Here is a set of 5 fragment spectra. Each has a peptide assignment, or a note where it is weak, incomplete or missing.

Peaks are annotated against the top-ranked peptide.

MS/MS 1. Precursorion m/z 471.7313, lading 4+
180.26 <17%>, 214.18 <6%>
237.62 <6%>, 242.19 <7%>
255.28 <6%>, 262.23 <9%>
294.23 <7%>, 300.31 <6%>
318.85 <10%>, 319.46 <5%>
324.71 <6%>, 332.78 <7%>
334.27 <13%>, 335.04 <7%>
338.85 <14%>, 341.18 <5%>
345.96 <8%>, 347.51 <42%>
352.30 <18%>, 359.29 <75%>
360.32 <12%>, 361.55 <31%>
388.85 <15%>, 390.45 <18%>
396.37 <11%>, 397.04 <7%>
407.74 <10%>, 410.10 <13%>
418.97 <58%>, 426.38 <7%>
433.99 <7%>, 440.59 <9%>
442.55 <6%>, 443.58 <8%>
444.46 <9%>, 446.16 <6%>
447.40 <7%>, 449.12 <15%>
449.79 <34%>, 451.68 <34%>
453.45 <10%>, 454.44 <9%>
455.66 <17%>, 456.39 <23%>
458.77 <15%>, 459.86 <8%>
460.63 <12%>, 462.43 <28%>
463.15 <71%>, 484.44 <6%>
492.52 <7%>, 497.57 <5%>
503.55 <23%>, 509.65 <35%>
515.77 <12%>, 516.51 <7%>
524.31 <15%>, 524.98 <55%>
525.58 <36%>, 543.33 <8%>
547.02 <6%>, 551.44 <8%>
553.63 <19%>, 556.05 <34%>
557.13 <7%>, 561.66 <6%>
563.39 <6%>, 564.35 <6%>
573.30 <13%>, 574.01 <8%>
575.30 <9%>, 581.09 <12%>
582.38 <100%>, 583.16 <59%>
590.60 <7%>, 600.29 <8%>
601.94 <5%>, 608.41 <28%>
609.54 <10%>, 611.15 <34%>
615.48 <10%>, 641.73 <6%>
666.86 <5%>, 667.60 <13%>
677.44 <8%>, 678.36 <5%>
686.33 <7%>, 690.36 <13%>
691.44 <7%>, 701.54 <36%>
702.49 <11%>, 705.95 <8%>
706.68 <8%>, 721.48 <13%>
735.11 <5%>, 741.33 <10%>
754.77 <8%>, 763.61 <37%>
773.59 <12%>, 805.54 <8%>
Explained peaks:
180.26 → y3(2+)
262.23 → y2
341.18 → y3-H2O
359.29 → y3
360.32 → y3+i
361.55 → b6(2+)
418.97 → b7(2+)
451.68 → y8(2+)
524.98 → y9(2+)
582.38 → y10(2+)
608.41 → b5
609.54 → b5+i
686.33 → y6
705.95 → b12(2+)
721.48 → b6
763.61 → b13(2+)
ID: [Carbamidomethyl]-SGKYDLDFKSPDDPSR
P(correct): 50%
Alternative assignments: SGKYD[Carbamidomethyl]LDFKSPDDPSR 15%
Localization is not certain.
Observed mass: 1882.896 Da

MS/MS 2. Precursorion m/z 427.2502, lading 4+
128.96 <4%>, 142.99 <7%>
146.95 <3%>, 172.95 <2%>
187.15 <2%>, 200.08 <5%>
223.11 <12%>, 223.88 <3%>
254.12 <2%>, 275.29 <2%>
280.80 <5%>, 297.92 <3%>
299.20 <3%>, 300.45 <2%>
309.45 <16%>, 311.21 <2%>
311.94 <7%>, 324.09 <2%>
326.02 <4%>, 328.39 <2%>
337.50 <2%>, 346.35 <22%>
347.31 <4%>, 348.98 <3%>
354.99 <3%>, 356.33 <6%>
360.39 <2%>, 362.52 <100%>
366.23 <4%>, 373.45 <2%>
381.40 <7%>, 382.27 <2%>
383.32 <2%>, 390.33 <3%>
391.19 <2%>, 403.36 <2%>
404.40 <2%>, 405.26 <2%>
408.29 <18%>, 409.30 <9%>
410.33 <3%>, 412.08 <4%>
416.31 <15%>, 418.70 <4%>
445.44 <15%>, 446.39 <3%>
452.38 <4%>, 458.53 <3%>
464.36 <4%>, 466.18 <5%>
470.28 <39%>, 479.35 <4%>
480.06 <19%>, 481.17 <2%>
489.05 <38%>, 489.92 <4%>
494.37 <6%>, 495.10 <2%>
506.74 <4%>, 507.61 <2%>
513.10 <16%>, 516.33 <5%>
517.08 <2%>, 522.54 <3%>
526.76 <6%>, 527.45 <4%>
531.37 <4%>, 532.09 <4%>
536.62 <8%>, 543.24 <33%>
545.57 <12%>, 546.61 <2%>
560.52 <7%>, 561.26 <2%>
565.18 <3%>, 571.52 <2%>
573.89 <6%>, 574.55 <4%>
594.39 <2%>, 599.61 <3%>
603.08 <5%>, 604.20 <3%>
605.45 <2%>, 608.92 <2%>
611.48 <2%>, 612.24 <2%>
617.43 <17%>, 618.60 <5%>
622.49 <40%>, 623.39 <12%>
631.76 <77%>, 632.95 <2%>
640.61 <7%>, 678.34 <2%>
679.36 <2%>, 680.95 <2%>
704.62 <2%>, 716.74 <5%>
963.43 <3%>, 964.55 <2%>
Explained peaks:
309.45 → y6(2+)
346.35 → y3
356.33 → b3
362.52 → y11(3+)
408.29 → y12(3+)
445.44 → y4
446.39 → y4+i
470.28 → y14(3+)
480.06 → b9-H2O(2+)
489.05 → b9(2+)
494.37 → y10(2+)
513.10 → y15(3+)
536.62 → b10-H2O(2+)
543.24 → y11(2+)
545.57 → b10(2+)
560.52 → y5
573.89 → b11(2+)
617.43 → y6
618.60 → y6+i
622.49 → b5
623.39 → b5+i
631.76 → b12(2+)
680.95 → b13(2+)
ID: [Carbamidomethyl]-IKGEHPGLSIGDVAKK
P(correct): 70%
Alternative assignments: none
Observed mass: 1704.972 Da

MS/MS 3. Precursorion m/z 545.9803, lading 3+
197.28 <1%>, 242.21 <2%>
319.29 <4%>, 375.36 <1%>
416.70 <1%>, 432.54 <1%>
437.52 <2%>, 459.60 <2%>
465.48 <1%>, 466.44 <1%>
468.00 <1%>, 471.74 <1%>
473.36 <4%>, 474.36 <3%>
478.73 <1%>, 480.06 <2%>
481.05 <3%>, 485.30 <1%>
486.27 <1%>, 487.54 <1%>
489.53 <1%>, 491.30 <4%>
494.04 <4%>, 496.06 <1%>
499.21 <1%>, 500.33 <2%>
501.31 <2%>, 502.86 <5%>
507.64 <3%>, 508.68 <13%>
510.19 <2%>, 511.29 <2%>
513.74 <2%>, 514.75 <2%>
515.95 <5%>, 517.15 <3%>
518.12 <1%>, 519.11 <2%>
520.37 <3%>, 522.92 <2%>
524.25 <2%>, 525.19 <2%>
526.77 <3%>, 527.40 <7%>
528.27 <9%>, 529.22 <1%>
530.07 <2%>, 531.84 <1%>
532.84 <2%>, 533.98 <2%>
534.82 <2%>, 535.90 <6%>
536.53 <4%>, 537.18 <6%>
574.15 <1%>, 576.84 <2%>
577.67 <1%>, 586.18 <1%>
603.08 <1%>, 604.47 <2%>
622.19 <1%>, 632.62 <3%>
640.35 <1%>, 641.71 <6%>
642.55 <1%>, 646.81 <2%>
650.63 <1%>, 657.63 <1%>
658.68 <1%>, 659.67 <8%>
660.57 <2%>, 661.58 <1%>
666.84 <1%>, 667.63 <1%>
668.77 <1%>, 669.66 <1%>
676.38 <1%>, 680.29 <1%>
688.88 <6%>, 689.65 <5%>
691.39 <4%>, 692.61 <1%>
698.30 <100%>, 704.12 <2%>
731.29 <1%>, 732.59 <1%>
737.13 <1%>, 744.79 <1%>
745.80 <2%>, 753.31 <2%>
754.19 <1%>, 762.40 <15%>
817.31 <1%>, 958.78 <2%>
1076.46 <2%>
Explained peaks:
242.21 → b2
319.29 → y3
491.30 → y5
508.68 → y14(3+) or b9-NH3(2+)
576.84 → y11(2+)
641.71 → y12(2+)
659.67 → b12(2+)
691.39 → y7
698.30 → y13(2+)
762.40 → y14(2+)
ID: IKIEH[Carbamidomethyl]PGLSIGDTAK
P(correct): 70%
Alternative assignments: none
Observed mass: 1634.919 Da

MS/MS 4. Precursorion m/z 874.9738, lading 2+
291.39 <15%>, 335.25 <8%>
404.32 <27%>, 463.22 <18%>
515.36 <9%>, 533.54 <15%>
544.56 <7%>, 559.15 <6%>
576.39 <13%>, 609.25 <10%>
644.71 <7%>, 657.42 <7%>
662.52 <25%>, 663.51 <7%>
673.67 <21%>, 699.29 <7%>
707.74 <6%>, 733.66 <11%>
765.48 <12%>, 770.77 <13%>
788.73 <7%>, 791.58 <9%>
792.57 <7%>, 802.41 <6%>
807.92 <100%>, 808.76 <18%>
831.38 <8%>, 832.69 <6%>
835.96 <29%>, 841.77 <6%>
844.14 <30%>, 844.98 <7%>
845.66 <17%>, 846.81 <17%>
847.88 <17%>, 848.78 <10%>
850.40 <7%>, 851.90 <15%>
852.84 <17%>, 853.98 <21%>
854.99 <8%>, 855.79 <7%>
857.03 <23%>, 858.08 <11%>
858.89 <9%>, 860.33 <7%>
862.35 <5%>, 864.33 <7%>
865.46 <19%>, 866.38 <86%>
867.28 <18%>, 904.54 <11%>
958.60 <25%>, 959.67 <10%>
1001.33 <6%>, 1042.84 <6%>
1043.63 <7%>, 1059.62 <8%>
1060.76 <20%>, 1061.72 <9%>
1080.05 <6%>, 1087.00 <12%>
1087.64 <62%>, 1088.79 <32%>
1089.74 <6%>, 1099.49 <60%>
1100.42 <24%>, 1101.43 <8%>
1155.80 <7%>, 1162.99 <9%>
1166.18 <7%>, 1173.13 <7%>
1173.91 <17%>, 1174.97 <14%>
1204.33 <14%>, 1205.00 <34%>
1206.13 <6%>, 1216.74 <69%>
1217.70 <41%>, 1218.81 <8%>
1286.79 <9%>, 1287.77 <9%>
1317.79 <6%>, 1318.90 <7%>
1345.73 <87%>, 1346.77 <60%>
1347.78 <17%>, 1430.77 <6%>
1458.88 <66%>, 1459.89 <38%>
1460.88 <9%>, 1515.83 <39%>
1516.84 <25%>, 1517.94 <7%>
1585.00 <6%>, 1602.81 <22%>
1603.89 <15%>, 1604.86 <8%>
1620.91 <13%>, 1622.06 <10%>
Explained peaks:
335.25 → b2
404.32 → y4
463.22 → b3
515.36 → y5-H2O
576.39 → b4
662.52 → y6
663.51 → y6+i
791.58 → y7
845.66 → b6
866.38 → prec-H2O(2+)
904.54 → y8
958.60 → b7
959.67 → b7+i
1043.63 → y9-NH3
1059.62 → a8
1060.76 → y9
1061.72 → y9+i
1087.64 → b8
1088.79 → b8+i
1155.80 → y10-H2O
1216.74 → b9
1217.70 → b9+i
1286.79 → y11
1317.79 → a10
1345.73 → b10
1346.77 → b10+i
1430.77 → a11
1458.88 → b11
1459.89 → b11+i
1515.83 → b12
1516.84 → b12+i
1585.00 → b13-H2O
1602.81 → b13
1603.89 → b13+i
ID: [Carbamidomethyl]-YNQILRIEEELGSK
P(correct): 70%
Alternative assignments: none
Observed mass: 1747.933 Da

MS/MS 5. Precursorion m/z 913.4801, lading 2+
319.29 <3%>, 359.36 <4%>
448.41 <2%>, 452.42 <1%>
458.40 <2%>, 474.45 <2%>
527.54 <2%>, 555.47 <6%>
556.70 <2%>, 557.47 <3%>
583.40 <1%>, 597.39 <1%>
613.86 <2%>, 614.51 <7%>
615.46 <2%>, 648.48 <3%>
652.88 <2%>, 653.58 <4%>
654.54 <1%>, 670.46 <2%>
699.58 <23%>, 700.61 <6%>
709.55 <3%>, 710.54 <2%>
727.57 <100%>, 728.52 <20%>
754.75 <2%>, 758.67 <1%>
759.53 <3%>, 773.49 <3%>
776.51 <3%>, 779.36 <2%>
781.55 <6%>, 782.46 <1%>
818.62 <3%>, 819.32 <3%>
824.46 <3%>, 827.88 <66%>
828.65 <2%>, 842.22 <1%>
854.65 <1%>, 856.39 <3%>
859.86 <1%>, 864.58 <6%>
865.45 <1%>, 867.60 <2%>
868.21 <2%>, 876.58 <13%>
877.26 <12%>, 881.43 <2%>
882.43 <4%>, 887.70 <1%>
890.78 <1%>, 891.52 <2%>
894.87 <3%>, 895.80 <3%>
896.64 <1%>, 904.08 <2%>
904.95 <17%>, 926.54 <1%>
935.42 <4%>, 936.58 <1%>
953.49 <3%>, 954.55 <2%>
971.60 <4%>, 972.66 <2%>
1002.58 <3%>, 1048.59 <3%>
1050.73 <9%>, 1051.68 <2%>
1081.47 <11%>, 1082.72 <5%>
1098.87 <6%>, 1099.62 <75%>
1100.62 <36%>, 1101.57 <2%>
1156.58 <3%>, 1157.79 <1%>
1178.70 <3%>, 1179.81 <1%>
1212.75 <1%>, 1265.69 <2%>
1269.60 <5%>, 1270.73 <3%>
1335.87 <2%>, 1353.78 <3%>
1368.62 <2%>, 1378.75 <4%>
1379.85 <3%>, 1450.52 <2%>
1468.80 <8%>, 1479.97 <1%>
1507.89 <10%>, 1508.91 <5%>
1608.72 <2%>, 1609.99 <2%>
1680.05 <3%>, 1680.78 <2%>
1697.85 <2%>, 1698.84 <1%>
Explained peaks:
319.29 → y3
557.47 → b4
614.51 → b5
615.46 → b5+i
648.48 → y6
699.58 → a6
709.55 → b6-H2O
727.57 → b6
728.52 → b6+i
759.53 → y7-NH3
776.51 → y7
824.46 → b7
827.88 → y15(2+)
1002.58 → y9
1050.73 → b9
1051.68 → b9+i
1099.62 → y10
1100.62 → y10+i
1178.70 → b10
1179.81 → b10+i
1265.69 → b11
1378.75 → b12
1379.85 → b12+i
1507.89 → b13
1508.91 → b13+i
1680.05 → b15
ID: [Carbamidomethyl]-DREVGIPPEQSLETAK
P(correct): 55%
Alternative assignments: D[Carbamidomethyl]REVGIPPEQSLETAK 10%; DRE[Carbamidomethyl]VGIPPEQSLETAK 5%
Localization is not certain.
Observed mass: 1824.946 Da

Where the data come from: In terms of species, the sample is from Mus musculus. The study asks how persistent DNA damage in macrophages lacking the ERCC1-XPF repair endonuclease drives extracellular vesicle secretion and systemic metabolic changes. For proteomics, conditioned serum-free media from Ercc1-deficient (Er1F/-) and control (Er1F/+) bone marrow-derived macrophages were separated by SDS-PAGE. Each lane was cut into gel slices and analysed by label-free LC-MS/MS. Protein digestion was performed with trypsin. Run on LTQ Orbitrap. Expect fragment mass errors of up to 0.5 m/z.